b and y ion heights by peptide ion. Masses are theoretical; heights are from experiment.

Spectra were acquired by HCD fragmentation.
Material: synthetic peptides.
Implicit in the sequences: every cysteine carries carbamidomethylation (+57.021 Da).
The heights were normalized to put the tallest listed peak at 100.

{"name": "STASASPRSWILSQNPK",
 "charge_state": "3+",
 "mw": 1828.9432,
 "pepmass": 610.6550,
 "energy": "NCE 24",
 "mz_array": [189.0870, 244.1656, 260.1241, 343.6952, 347.1561, 418.1932, 486.2671, 572.7909, 573.2991, 663.3699, 686.3832, 706.8859, 742.4044, 785.9205, 799.4672, 821.4390, 871.9628, 1031.4905, 1144.5746],
 "intensity_array": [23, 4, 3, 2, 4, 2, 1, 2, 8, 14, 10, 31, 32, 62, 2, 100, 1, 2, 1],
 "ann": ["b2", "y2", "b3", "y6²⁺", "b4", "b5", "y4", "b11²⁺", "y5", "y11²⁺", "y6", "y12²⁺", "y13²⁺", "y14²⁺", "y7", "y15²⁺", "y16²⁺", "b10", "b11"]}

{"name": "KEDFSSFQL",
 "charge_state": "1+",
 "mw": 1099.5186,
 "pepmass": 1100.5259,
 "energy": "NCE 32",
 "mz_array": [258.1448, 373.1718, 520.2402, 607.2722, 694.3043, 841.3727, 969.4312],
 "intensity_array": [29, 61, 87, 60, 78, 92, 100],
 "ann": ["b2", "b3", "b4", "b5", "b6", "b7", "b8"]}

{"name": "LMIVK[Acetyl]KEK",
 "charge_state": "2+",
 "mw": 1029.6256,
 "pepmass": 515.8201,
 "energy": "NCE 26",
 "mz_array": [147.1128, 245.1318, 276.1554, 337.2158, 358.2159, 393.7578, 404.2504, 457.2843, 459.2781, 574.3559, 627.3898, 673.4243, 755.4848, 786.5084, 917.5488],
 "intensity_array": [19, 56, 4, 2, 13, 53, 8, 3, 41, 27, 2, 54, 1, 100, 17],
 "ann": ["y1", "b2", "y2", "y5²⁺", "b3", "y6²⁺", "y3", "b4", "y7²⁺", "y4", "b5", "y5", "b6", "y6", "y7"]}

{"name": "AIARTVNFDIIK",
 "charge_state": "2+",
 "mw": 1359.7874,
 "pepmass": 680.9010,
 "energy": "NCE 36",
 "mz_array": [147.1128, 185.1284, 260.1969, 363.7165, 373.2809, 412.2667, 494.7642, 612.3828, 726.4257, 873.4941, 988.5211, 1101.6051, 1214.6892],
 "intensity_array": [21, 5, 14, 1, 4, 2, 3, 4, 9, 2, 100, 19, 4],
 "ann": ["y1", "b2", "y2", "b7²⁺", "y3", "b4", "b9²⁺", "b6", "b7", "b8", "b9", "b10", "b11"]}

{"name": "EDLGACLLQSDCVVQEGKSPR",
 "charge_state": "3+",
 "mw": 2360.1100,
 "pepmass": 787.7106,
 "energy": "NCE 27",
 "mz_array": [175.1190, 245.0768, 272.1717, 272.6637, 337.1850, 358.1609, 359.2037, 401.2143, 415.1823, 486.2195, 544.3202, 580.2980, 637.8115, 673.3628, 681.3275, 745.3568, 759.3342, 801.4213, 801.8989, 858.4409, 872.4182, 900.4897, 938.4562, 973.9748, 999.5582, 1002.4855, 1059.0276, 1159.5889, 1274.6157, 1361.6478, 1489.7064, 1602.7904],
 "intensity_array": [2, 41, 9, 3, 2, 7, 18, 3, 6, 14, 18, 7, 10, 13, 41, 65, 10, 17, 100, 76, 6, 13, 95, 31, 4, 81, 10, 11, 4, 9, 6, 2],
 "ann": ["y1", "b2", "y2", "y5²⁺", "y6²⁺", "b3", "y3", "y7²⁺", "b4", "b5", "y5", "y10²⁺", "y11²⁺", "y6", "y12²⁺", "y13²⁺", "b7", "y7", "y14²⁺", "y15²⁺", "b8", "y8", "y16²⁺", "y17²⁺", "y9", "y18²⁺", "y19²⁺", "y10", "y11", "y12", "y13", "y14"]}